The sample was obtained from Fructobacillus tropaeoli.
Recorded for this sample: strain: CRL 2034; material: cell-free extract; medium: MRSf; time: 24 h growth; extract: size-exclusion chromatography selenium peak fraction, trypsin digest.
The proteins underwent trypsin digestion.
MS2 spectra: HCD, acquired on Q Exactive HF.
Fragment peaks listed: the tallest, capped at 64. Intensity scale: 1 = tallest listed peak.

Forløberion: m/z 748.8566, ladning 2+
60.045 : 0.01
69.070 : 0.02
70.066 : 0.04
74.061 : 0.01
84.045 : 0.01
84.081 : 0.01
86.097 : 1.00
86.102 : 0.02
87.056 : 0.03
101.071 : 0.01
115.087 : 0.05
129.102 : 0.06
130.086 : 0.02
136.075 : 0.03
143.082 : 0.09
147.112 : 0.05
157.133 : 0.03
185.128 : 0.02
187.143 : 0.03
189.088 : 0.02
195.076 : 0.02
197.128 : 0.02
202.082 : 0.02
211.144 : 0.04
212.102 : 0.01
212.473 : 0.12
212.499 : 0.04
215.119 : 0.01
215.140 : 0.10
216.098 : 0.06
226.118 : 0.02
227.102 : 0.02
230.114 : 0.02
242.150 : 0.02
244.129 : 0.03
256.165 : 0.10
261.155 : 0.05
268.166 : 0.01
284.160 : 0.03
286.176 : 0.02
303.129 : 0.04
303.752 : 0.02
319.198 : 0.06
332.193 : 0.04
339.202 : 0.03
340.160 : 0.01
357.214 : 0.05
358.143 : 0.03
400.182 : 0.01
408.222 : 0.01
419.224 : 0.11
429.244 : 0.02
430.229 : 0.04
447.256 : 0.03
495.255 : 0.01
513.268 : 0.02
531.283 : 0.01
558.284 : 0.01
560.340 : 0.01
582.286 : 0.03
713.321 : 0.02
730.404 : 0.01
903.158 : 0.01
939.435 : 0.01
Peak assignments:
147.112: y(1)
261.155: y(2)
332.193: y(3)
419.224: y(4)
582.286: y(5)
713.321: y(6)
939.435: y(8)
143.082: b(2)
256.165: b(3)
357.214: b(4)
558.284: b(6)
129.102: y(1)-H2O
130.086: y(1)-NH3
244.129: y(2)-NH3
339.202: b(4)-H2O
115.087: a(2)
157.133: int AI-CO
185.128: int AI
187.143: int IT-CO
197.128: int IT-H2O
202.082: int NS
215.140: int IT
216.098: int TN
227.102: int PE
268.166: int AIT-H2O
286.176: int AIT
303.129: int TNS
358.143: int PEM
400.182: int TNSP
60.045: immonium S
70.066: immonium P
74.061: immonium T
84.045: immonium E-H2O
84.081: immonium K-NH3
86.097: immonium L/I
87.056: immonium N
136.075: immonium Y
First choice: AAITNSPEMYSANK
Est. probability: 99%
Runners-up: none found
PTMs: none
Theoretical neutral mass: 1495.6977 Da
Intensity explained: 77%
Backbone bonds with an ion: 10 of 13
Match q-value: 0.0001
Order taken from the database: N5-S6, P7-E8